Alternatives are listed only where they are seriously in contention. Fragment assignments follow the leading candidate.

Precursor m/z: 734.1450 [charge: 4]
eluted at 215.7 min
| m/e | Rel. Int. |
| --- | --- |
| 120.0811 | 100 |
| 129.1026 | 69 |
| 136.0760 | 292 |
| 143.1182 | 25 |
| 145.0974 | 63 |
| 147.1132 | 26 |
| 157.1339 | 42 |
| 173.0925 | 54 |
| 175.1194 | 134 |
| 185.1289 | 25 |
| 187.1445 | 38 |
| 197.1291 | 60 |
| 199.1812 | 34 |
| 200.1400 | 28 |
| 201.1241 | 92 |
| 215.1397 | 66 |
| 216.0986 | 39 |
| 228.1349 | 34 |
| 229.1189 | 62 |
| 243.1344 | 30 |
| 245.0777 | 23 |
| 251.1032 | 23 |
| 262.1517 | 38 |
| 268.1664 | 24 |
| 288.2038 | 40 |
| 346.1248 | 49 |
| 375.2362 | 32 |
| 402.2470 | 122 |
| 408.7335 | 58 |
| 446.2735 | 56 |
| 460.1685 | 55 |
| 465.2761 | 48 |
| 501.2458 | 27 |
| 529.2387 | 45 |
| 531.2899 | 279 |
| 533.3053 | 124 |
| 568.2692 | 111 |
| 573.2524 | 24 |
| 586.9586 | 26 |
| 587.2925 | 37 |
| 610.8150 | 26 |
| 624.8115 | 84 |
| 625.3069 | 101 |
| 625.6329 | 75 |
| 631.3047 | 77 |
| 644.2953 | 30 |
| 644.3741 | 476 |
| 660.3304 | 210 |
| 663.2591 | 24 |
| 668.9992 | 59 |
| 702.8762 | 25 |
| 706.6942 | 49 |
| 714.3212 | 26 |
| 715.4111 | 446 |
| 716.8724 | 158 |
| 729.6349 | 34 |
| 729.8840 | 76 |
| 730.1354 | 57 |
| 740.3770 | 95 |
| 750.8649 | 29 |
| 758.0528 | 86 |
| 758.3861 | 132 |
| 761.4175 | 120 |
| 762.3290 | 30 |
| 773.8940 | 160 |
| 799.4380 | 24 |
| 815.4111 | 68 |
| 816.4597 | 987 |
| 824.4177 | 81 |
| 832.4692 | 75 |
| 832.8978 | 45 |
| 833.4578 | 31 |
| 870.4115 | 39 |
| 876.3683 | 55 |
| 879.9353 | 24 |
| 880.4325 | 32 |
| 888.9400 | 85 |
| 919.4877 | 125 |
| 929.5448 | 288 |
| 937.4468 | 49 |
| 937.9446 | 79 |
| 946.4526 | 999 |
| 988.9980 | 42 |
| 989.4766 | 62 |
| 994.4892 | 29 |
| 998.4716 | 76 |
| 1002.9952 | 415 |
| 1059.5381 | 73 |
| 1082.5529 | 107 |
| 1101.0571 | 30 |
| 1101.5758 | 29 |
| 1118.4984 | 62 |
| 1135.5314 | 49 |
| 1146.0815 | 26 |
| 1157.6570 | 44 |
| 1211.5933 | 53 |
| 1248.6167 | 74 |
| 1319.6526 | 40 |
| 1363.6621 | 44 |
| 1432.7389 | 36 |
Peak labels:
175.1194  y1
288.2038  y2
402.2470  y3
531.2899  y4
644.3741  y5
715.4111  y6
816.4597  y7
408.7335  y7^2+
929.5448  y8
465.2761  y8^2+
1157.6570  y10
229.1189  b2
529.2387  b4
714.3212  b7
870.4115  b9
998.4716  b10
1135.5314  b11
568.2692  b11^2+
1248.6167  b12
624.8115  b12^2+
1319.6526  b13
660.3304  b13^2+
1432.7389  b14
716.8724  b14^2+
773.8940  b15^2+
824.4177  b16^2+
888.9400  b17^2+
946.4526  b18^2+
631.3047  b18^3+
1002.9952  b19^2+
668.9992  b19^3+
1059.5381  b20^2+
706.6942  b20^3+
740.3770  b21^3+
799.4380  y7-17
1118.4984  b11-17
815.4111  b16-18^2+
879.9353  b17-18^2+
880.4325  b17-17^2+
937.4468  b18-18^2+
937.9446  b18-17^2+
994.4892  b19-17^2+
1101.0571  b21-18^2+
201.1241  a2
501.2458  a4
729.6349  precursor-18^4+
729.8840  precursor-17^4+
145.0974  internal-TA-28
157.1339  internal-IA-28
173.0925  internal-TA
185.1289  internal-IA
187.1445  internal-IT-28
197.1291  internal-IT-18
200.1400  internal-VQ-28
215.1397  internal-IT
216.0986  internal-NT
228.1349  internal-VQ
243.1344  internal-IE
245.0777  internal-ED
346.1248  internal-TED
460.1685  internal-NTED
136.0760  immonium Y
730.1354  precursor-17^4+ M+1
Potential peptides:
1. VEYHGGAGVQHIAINTEDIITAIENLR (confidence 0.99)
Formula: C128H205N37O42
Calculated monoisotopic mass: 2932.5043 Da
Error: +15.9 ppm
Share of listed intensity explained: 79%
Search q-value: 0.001
From protein: 4-hydroxyphenylpyruvate dioxygenase (A0A8R2G765)
Position in protein: 255-281
Species: Bombyx mori
Specificity: one end was not made by the enzyme
Order taken from the database: V1-E2, Y3-H4, G5-A7, G8-V9

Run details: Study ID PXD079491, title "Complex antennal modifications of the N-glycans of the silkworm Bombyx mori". The sample was obtained from Bombyx mori. The study characterises the N-glycome and N-glycoproteome of the silkworm Bombyx mori larvae and pupae, including virus-susceptible and virus-resistant strains, and finds glucuronylated and phosphorylcholine-modified glycans. The deposited run is a HILIC-enriched tryptic glycopeptide sample used to identify which proteins carry these glycans. Silkworm proteins, HILIC-enriched and trypsin-digested in solution (or gel bands in-gel digested), run on an Ultimate 3000 nano-HPLC with PepMap precolumn and a Q Exactive HF by LC-MS/MS. Sample conditions: extract: HILIC glycopeptide enrichment, trypsin in-solution digest. The digest was prepared with trypsin. The mass spectrometer used was Q Exactive HF, with HCD as the fragmentation method.